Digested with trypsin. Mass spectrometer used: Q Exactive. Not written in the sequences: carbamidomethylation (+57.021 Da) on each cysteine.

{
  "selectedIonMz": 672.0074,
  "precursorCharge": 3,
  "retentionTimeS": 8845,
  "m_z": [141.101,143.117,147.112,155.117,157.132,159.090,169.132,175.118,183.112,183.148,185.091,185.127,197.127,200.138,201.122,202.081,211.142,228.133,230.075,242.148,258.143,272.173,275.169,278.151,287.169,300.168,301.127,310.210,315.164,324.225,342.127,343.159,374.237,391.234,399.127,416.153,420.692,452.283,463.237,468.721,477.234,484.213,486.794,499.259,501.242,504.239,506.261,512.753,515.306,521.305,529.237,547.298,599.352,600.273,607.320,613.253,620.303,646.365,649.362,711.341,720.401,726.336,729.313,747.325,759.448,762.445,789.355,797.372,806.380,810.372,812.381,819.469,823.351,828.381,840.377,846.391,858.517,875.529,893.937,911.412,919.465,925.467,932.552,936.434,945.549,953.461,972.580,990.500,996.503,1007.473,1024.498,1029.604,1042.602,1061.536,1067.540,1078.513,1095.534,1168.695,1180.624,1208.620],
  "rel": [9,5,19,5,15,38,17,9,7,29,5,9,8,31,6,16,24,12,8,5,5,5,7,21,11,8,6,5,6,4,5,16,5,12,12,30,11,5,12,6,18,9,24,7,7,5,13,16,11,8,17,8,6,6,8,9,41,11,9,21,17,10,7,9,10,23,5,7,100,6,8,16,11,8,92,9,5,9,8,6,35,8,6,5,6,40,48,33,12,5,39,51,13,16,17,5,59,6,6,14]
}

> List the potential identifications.
NLDRPDELAALWNDIMK
Reliability: 99%

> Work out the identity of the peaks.
m/z 147.112: y1
m/z 157.132: LA-CO internal
m/z 159.090: Imm-W
m/z 185.127: LA internal
m/z 200.138: a2
m/z 202.081: ND-CO internal
m/z 228.133: b2
m/z 230.075: ND internal
m/z 272.173: LW-CO internal
m/z 278.151: y2
m/z 300.168: LW internal
m/z 301.127: WN internal
m/z 315.164: a3
m/z 342.127: PDE internal
m/z 343.159: b3
m/z 391.234: y3
m/z 416.153: WND internal
m/z 420.692: b7++
m/z 468.721: b8-NH3++
m/z 477.234: b8++
m/z 484.213: DRPD internal
m/z 499.259: b4
m/z 504.239: b9-NH3++
m/z 506.261: y4
m/z 512.753: b9++
m/z 529.237: LWND internal
m/z 620.303: y5
m/z 711.341: b6
m/z 789.355: y6-NH3
m/z 806.380: y6
m/z 812.381: b14++
m/z 823.351: b7-NH3
m/z 840.377: b7
m/z 893.937: y15++
m/z 919.465: y7
m/z 925.467: a8
m/z 936.434: b8-NH3
m/z 953.461: b8
m/z 990.500: y8
m/z 996.503: a9
m/z 1007.473: b9-NH3
m/z 1024.498: b9
m/z 1061.536: y9
m/z 1067.540: a10
m/z 1078.513: b10-NH3
m/z 1095.534: b10
m/z 1180.624: a11
m/z 1208.620: b11
Further peaks fit a co-eluting peptide: FGAQNDDLLPSVLVLMQR (3+, m/z 672.69): y1 175.118, y4 547.298, y5 646.365, y6 759.448, y7 858.517, y8 945.549, y9 1042.602